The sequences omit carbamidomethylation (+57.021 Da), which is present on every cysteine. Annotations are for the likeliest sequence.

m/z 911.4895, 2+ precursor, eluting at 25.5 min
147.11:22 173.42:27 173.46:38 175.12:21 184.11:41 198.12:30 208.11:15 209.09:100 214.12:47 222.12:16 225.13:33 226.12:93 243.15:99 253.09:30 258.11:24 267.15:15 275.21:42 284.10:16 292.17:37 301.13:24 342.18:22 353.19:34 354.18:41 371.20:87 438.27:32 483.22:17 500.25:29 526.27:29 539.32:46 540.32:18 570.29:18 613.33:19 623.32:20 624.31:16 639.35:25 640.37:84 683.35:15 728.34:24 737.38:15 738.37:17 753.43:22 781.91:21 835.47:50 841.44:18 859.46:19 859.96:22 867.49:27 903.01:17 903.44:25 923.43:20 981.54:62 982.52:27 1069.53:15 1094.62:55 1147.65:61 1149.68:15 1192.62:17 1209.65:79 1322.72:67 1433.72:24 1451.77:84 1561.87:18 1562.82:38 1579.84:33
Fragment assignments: {"y1": 147.11, "y2": 275.21, "y3": 438.27, "y4": 539.32, "y5": 640.37, "y7": 867.49, "y8": 981.54, "y9": 1094.62, "y10": 1209.65, "y11": 1322.72, "y12": 1451.77, "y13": 1579.84, "b2": 243.15, "b3": 371.20, "b4": 500.25, "b5": 613.33, "b6": 728.34, "b7": 841.44, "b9": 1069.53, "y10-NH3": 1192.62, "y13-NH3": 1562.82, "y13-NH3++": 781.91, "b2-H2O": 225.13, "b2-NH3": 226.12, "b3-H2O": 353.19, "b3-NH3": 354.18, "b4-NH3": 483.22, "b9-H2O++": 526.27, "internal QE": 258.11, "internal YK": 292.17}
First choice: NKQELDINNITTYKK - 99%
PTMs: none
Calculated mass: 1820.9632 Da
Explained intensity: 59%
Backbone bonds with an ion: 13 of 14
Species: Mus musculus
Observed mass: 1820.964 Da
Stretches of unproven order: N1-K2

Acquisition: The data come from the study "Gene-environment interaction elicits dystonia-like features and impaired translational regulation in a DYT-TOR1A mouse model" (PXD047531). The sample was prepared from Mus musculus. Sample conditions: material: cerebral cortex; treatment: naive (no nerve injury); fraction: 5. The proteins had been digested by trypsin. The measurements used Orbitrap Fusion as the mass spectrometer and HCD for fragmentation.